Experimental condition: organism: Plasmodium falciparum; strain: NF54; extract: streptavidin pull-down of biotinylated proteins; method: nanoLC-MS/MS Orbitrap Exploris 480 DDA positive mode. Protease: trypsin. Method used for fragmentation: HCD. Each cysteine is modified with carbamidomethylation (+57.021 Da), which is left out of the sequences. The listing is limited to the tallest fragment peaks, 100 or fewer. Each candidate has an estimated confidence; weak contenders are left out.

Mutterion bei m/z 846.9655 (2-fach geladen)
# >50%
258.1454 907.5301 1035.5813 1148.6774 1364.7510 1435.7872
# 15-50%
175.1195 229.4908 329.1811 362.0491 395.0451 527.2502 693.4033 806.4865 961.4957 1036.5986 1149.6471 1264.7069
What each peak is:
175.1195,y1 +R
693.4033,y5
806.4865,y6 +L
907.5301,y7 +T
1035.5813,y8 +Q
1148.6774,y9 +I
1364.7510,y11 +TD
1435.7872,y12 +A
258.1454,b3 +SGL
329.1811,b4 +A
527.2502,b6-H2O
Peptide call: SGLATDIQTLYEILR
Chance of being right: 99%
Runners-up: -
PTMs: none; Elemental formula: C75H125N19O25; Theoretical neutral mass: 1691.9094 Da; Error: +4.2 ppm; Intensity explained: 74%; Bond coverage: 8 of 14; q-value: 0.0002; Precursor neutral mass: 1691.916 Da; Residues the ladder does not order: S1-L3, T5-D6, Y11-L14